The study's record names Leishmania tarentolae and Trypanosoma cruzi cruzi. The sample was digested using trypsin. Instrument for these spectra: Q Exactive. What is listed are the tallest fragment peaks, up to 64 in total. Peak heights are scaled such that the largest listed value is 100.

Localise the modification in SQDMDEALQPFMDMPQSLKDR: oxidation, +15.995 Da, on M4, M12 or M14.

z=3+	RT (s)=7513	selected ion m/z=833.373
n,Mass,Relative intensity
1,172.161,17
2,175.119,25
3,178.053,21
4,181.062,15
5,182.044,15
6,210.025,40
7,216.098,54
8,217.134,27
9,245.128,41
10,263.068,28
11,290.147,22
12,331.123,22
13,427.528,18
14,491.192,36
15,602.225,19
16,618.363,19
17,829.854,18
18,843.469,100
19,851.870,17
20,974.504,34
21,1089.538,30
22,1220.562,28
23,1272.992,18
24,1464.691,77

SQDM[Oxidation]DEALQPFMDMPQSLKDR, modified at M4. What is seen for y10 at 1220.562 and y12 at 1464.691 fits M4 and does not fit M12. The evidence from y8 at 974.504, y9 at 1089.538 and y12 at 1464.691 fits M4 and not M14.

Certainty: confident
Fragment annotation: [(175.119, "y1 +R"), (290.147, "y2 +D"), (618.363, "y5 +SLK"), (843.469, "y7 +PQ"), (974.504, "y8 +M"), (1089.538, "y9 +D"), (1220.562, "y10 +M"), (1464.691, "y12 +PF"), (216.098, "b2 +SQ"), (331.123, "b3 +D"), (217.134, "internal PF-CO"), (245.128, "internal PF"), (263.068, "internal DM[Oxidation]"), (491.192, "internal PFMD")]